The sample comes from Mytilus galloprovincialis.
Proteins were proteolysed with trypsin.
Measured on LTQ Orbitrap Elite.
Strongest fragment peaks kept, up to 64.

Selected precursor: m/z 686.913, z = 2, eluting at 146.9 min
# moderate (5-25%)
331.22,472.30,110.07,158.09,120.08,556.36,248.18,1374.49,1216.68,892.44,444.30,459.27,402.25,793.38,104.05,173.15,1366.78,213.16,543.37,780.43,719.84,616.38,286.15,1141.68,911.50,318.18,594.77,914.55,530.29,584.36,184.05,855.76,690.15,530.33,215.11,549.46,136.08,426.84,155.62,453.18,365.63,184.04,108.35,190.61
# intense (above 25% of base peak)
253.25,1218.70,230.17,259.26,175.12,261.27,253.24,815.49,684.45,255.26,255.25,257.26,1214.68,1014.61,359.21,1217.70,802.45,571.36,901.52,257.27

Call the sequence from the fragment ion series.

In neutral form, the 2+ precursor at m/z 686.913 has a mass of 1371.811 Da.

We read the y series from the C-terminus, starting from water plus a proton (19.018):
y1 175.12: +156.10 = R
y(n) 459.27: +284.15 = tentatively Q + R, order unknown
y(n) 802.45: +343.18 = a gap of unknown composition
y(n) 901.52: +99.07 = V
y(n) 1014.61: +113.09 = L/I
Delta mass, final y ion to intact peptide (MH+): 358.21 = E with the terminal +229.16

The b ladder begins at 1.007 (a proton) and is read from the N-terminus:
b1 359.21: +358.20 = E with the terminal +229.16
b2 472.30: +113.09 = L/I
b3 571.36: +99.06 = V
b4 684.45: +113.09 = L/I
b5 815.49: +131.04 = M
b6 914.55: +99.06 = V
b(n) 1141.68: +227.13 = tentatively A + R, or L/I + N, or Q + V, order unknown
Last b -> MH+ - H2O (whole peptide): 213.13 = tentatively G + R, or N + V, order unknown

The complement of y 175.12 lies 57.03 from b 1141.68: G

Combined: [+229.1629]-ELVLMV[227.13]GR. These steps give only the mass of each gap. Leu and Ile weigh the same, so both are written L.

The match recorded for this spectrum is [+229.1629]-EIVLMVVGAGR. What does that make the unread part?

Gap 227.13 -> VGA (227.127)
The peptide's calculated mass is 1371.811 Da.

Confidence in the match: 0.99
Ion assignments: 230.17 (cleaved tag); 175.12 (y1); 815.49 (b5); 684.45 (b4); 1014.61 (y10); 359.21 (b1); 802.45 (y8); 571.36 (b3); 901.52 (y9); 331.22 (a1); 472.30 (b2); 158.09 (y1-NH3); 444.30 (a2); 459.27 (y5); 104.05 (imm. M); 543.37 (a3); 286.15 (y3-NH3); 1141.68 (b9); 914.55 (b6); 215.11 (y2-NH3)